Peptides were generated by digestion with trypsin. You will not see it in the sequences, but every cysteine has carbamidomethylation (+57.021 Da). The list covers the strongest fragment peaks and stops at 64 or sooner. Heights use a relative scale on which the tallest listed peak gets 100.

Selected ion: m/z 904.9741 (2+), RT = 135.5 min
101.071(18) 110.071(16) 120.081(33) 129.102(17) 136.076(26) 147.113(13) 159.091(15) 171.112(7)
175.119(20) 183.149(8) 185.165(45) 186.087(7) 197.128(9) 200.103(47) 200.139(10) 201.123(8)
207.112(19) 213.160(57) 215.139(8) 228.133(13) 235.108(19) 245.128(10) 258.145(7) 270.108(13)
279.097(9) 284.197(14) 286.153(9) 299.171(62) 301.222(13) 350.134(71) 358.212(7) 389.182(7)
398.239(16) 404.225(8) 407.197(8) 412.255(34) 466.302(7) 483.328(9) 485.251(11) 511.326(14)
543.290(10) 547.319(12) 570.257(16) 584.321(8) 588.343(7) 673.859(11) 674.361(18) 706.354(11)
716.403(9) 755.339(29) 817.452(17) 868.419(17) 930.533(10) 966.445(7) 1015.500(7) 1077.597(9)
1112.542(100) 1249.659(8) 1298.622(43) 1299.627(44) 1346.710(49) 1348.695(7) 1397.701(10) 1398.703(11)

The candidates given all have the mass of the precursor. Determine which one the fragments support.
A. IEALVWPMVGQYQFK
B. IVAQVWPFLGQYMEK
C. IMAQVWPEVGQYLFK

B (IVAQVWPFLGQYMEK).

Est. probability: 99%
Marked peaks: 1112.54 -> y9 | 299.17 -> internal-VAQ | 213.16 -> b2 | 200.10 -> internal-AQ | 185.17 -> a2 | 1299.63 -> y10 13C | 1298.62 -> y10 | 412.26 -> b4 | 120.08 -> imm. F | 755.34 -> y6 | 136.08 -> imm. Y | 101.07 -> imm. Q | 868.42 -> y7 | 129.10 -> y1-H2O | 570.26 -> y4 | 398.24 -> internal-VAQV | 159.09 -> imm. W | 284.20 -> b3 | 511.33 -> b5 | 228.13 -> internal-QV | 147.11 -> y1 | 706.35 -> internal-PFLGQY | 1398.70 -> y11 13C | 485.25 -> internal-AQVW | 245.13 -> internal-PF | 1397.70 -> y11 | 200.14 -> internal-QV-CO | 543.29 -> internal-PFLGQ | 483.33 -> a5 | 286.15 -> internal-VW | 407.20 -> y3 | 1015.50 -> y8 | 186.09 -> internal-GQ | 258.15 -> y2-H2O | 358.21 -> internal-PFL | 171.11 -> internal-VA | 389.18 -> y3-H2O